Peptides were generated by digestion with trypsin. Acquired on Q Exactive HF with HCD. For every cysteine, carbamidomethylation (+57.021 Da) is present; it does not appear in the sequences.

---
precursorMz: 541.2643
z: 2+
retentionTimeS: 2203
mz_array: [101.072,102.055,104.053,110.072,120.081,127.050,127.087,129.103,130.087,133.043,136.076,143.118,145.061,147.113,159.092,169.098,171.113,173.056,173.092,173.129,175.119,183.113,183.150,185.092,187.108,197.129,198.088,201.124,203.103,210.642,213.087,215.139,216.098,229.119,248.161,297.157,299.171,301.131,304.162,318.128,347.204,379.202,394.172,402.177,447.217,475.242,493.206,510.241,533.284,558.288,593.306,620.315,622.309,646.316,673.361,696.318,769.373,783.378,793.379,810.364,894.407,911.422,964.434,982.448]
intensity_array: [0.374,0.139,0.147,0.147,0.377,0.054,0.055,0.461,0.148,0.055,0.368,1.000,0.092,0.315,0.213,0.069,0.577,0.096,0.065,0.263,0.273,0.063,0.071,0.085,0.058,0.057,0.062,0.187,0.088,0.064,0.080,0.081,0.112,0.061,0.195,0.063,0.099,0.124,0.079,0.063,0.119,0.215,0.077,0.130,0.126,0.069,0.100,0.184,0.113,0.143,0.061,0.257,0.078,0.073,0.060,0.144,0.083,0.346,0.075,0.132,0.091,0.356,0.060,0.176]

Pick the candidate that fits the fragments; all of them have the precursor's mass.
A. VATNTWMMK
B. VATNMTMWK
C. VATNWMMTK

C; VATNWMMTK. Tally of matched b and y ions: 6 for A, 6 for B and 8 for C.

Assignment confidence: very high, 99%
Annotated peaks: 104.053: M immonium; 129.103: y1-H2O; 130.087: y1-NH3; 143.118: a2; 147.113: y1; 159.092: W immonium; 171.113: b2; 248.161: y2; 379.202: y3; 402.177: TNW internal; 510.241: y4; 696.318: y5; 810.364: y6; 964.434: y8-H2O; 982.448: y8